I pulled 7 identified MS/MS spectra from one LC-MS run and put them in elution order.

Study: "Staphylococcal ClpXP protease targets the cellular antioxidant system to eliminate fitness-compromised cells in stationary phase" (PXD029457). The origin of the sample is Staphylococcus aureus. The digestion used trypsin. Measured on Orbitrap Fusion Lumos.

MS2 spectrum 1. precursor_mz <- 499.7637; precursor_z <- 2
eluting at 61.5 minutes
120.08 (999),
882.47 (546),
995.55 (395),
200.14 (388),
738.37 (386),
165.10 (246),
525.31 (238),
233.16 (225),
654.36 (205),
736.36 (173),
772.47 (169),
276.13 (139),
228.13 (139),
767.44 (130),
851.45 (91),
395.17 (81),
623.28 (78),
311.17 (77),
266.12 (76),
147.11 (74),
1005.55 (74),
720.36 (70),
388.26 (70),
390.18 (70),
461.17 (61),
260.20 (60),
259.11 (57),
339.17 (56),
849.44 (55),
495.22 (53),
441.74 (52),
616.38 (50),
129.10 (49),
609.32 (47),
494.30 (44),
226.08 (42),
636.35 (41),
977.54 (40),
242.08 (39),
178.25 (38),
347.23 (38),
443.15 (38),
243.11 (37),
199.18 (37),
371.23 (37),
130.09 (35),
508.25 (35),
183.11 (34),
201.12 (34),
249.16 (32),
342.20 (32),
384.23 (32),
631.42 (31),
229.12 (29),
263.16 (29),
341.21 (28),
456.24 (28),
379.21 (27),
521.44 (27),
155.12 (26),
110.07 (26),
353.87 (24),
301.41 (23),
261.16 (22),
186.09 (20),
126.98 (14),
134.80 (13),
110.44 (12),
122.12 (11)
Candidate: FIEDFSIK (prob. 0.99)
Mods: none | Calculated mass: 997.5120 Da | Share of listed intensity explained: 32% | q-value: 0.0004 | Neutral mass: 997.513 Da
Annotation: F immonium 120.08; y1-18 129.10; y1-17 130.09; y1 147.11; a2 233.16; y2 260.20; b2 261.16; y3 347.23; y4 494.30; y5 609.32; y6-18 720.36; y6 738.37; y7 851.45
Likely co-fragmented peptide: FQNIIDIEHQLK, charge 3, m/z 499.94; its peaks: b2 276.13; y3 388.26; b3 390.18; y4 525.31; y5 654.36; y6 767.44; y7 882.47; y8 995.55

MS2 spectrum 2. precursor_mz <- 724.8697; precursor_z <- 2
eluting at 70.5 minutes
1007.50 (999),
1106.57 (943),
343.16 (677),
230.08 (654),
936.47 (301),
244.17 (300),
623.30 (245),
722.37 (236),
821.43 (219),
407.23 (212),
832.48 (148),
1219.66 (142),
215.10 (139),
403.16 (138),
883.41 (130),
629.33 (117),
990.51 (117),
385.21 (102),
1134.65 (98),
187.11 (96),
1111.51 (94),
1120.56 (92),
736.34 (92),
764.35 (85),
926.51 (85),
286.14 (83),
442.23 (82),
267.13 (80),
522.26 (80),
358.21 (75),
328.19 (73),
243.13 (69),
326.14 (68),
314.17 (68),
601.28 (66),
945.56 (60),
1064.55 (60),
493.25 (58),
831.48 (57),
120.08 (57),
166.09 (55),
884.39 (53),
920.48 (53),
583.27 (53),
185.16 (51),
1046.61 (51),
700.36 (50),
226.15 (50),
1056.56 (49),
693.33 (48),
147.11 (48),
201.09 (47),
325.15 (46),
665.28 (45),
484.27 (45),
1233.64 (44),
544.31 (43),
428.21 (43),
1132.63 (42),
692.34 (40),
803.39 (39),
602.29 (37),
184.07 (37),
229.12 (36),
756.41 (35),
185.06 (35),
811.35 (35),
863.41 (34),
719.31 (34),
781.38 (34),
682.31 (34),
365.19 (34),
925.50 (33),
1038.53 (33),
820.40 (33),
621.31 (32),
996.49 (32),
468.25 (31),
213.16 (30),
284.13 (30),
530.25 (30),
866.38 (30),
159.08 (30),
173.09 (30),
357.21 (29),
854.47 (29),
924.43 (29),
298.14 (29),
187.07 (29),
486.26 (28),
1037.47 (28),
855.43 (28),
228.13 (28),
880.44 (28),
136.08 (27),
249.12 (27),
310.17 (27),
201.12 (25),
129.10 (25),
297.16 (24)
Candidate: NDIVADVVTDYPK (prob. 0.99)
Mods: none | Calculated mass: 1447.7195 Da | Share of listed intensity explained: 61% | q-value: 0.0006 | Neutral mass: 1447.725 Da
Annotation: y1-18 129.10; Y immonium 136.08; y1 147.11; int(AD-28) 159.08; int(IV-28) 185.16; int(AD) 187.07; int(DV-28) 187.11; int(VT) 201.12; int(IV) 213.16; int(DV) 215.10; y2-18 226.15; int(DI) 229.12; b2 230.08; y2 244.17; int(VAD) 286.14; int(DVV) 314.17; b3-18 325.15; b3-17 326.14; int(DIV) 328.19; b3 343.16; int(VADV) 385.21; y3 407.23; b4 442.23; y4 522.26; y5 623.30; y6 722.37; y8 936.47; y9 1007.50; y10 1106.57; y11 1219.66

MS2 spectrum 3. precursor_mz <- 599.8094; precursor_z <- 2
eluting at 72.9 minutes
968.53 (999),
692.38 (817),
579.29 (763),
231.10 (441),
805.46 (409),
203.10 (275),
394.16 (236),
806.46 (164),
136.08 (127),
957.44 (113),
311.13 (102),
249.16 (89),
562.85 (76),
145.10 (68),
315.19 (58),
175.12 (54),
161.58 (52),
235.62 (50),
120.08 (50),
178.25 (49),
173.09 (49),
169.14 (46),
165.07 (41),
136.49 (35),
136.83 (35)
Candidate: TEYLLGFAER (prob. 0.99)
Mods: none | Calculated mass: 1197.6030 Da | Share of listed intensity explained: 80% | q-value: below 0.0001 | Neutral mass: 1197.604 Da
Annotation: F immonium 120.08; Y immonium 136.08; y1 175.12; a2 203.10; b2 231.10; b3 394.16; y5 579.29; y6 692.38; y7 805.46; y8 968.53

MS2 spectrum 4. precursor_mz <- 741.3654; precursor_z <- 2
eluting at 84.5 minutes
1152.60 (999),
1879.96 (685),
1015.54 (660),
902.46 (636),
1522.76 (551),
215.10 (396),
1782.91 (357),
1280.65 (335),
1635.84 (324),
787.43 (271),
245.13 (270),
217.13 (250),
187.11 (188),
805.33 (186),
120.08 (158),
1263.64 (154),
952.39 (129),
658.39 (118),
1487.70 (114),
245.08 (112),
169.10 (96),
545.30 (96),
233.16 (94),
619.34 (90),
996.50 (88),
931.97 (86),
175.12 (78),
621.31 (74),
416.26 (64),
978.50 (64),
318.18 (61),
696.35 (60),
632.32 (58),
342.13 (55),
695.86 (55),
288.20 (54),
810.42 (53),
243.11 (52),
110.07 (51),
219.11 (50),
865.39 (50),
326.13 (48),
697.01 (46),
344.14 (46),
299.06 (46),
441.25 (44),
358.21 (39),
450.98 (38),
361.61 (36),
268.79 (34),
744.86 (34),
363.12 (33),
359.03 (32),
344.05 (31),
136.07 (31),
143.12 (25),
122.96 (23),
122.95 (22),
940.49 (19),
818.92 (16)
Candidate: FAVLVFPGSNC(cam)DR (prob. 0.90)
Mods: carbamidomethylation on C11 | Calculated mass: 1480.7133 Da | Share of listed intensity explained: 17% | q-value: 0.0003 | Neutral mass: 1480.716 Da
Annotation: F immonium 120.08; y1 175.12; b2 219.11; b3 318.18; y11^2 632.32; y7 805.33; y8 952.39; b10-17 1015.54; y11 1263.64
Likely co-fragmented peptide: VDEPFINQQHLDELEQLR, charge 3, m/z 741.71; its peaks: b2 215.10; y2 288.20; y3 416.26; y4 545.30; y5 658.39; y6 787.43; y7 902.46; y9 1152.60; y10 1280.65; y12 1522.76; y13 1635.84; y14 1782.91; y15 1879.96

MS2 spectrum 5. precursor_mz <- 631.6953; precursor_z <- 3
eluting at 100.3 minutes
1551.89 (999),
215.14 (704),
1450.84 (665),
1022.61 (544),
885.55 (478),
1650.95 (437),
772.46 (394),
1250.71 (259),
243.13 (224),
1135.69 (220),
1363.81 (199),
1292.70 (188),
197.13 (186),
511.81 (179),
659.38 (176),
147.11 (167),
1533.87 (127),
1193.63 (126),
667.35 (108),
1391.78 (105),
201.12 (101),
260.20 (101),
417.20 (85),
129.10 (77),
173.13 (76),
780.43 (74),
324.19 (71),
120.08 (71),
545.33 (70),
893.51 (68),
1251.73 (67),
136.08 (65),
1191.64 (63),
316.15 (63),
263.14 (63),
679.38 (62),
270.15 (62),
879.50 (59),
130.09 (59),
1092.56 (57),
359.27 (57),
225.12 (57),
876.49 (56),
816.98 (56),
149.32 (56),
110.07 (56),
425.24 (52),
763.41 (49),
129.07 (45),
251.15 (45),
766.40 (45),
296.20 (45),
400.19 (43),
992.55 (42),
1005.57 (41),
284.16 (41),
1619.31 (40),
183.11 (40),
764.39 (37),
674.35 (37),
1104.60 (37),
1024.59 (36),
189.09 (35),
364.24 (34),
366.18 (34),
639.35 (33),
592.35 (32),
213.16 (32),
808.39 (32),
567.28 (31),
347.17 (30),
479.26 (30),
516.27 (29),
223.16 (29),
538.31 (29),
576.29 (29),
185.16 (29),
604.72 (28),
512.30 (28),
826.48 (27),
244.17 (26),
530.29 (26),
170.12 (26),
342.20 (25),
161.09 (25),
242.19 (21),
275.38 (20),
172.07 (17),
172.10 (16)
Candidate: EIVTSLDLHLINGEVIK (prob. 0.99)
Mods: none | Calculated mass: 1892.0619 Da | Share of listed intensity explained: 75% | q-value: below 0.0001 | Neutral mass: 1892.064 Da
Annotation: H immonium 110.07; y1-18 129.10; y1-17 130.09; y1 147.11; int(TS-28) 161.09; int(NG) 172.07; int(VT-28) 173.13; int(VT-18) 183.11; int(IV-28) 185.16; int(TS) 189.09; int(VT) 201.12; int(IV) 213.16; a2 215.14; int(LH-28) 223.16; b2-18 225.12; y2-18 242.19; b2 243.13; int(LH) 251.15; y2 260.20; int(SLD) 316.15; b3-18 324.19; b3 342.20; y3 359.27; int(LHL) 364.24; int(DLH) 366.18; int(NGEV) 400.19; int(TSLD) 417.20; b4-18 425.24; int(LDLH) 479.26; y9^2 511.81; b5 530.29; y5 545.33; y6 659.38; y7 772.46; y15-18^2 816.98; y8 885.55; y9-17 1005.57; y9 1022.61; y10 1135.69; y11 1250.71; y12 1363.81; y13 1450.84; y14-18 1533.87; y14 1551.89; y15 1650.95

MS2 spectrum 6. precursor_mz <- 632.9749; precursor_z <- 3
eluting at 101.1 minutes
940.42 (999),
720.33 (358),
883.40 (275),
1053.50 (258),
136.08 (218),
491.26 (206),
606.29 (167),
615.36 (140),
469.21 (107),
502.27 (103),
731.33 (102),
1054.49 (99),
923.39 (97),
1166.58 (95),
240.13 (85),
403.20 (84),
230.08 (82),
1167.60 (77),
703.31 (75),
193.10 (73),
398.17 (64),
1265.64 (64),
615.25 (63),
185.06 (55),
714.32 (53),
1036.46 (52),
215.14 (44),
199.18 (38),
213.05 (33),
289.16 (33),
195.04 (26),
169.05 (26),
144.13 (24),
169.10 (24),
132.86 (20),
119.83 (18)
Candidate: DNPAAYVLLGYNDTTNR (prob. 0.99)
Mods: none | Calculated mass: 1895.9014 Da | Share of listed intensity explained: 87% | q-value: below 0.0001 | Neutral mass: 1895.903 Da
Annotation: Y immonium 136.08; int(PA) 169.10; b2-17 213.05; b2 230.08; int(PAA) 240.13; y2 289.16; b4 398.17; int(PAAY) 403.20; b5 469.21; y4 491.26; int(PAAYV) 502.27; y5 606.29; b6-17 615.25; int(PAAYVL) 615.36; y6-17 703.31; b7-17 714.32; y6 720.33; b7 731.33; y7 883.40; y8-17 923.39; y8 940.42; y9 1053.50; y10 1166.58; y11 1265.64

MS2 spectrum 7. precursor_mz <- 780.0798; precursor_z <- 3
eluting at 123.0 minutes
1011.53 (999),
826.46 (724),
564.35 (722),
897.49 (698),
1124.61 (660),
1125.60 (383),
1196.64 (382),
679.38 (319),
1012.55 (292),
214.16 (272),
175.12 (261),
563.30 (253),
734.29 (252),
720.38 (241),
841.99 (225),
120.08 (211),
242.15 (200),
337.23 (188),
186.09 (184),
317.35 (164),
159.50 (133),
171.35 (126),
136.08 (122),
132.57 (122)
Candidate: QIIISM(ox)GAGANAALNAFDYIIR (prob. 0.90)
Mods: oxidation on M6 | Calculated mass: 2337.2151 Da | Share of listed intensity explained: 68% | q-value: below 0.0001 | Neutral mass: 2337.218 Da
Annotation: F immonium 120.08; Y immonium 136.08; y1 175.12; int(AN) 186.09; a2 214.16; b2 242.15; b3-18 337.23; y4 564.35; y5 679.38; y6 826.46; y7 897.49; y8 1011.53; y9 1124.61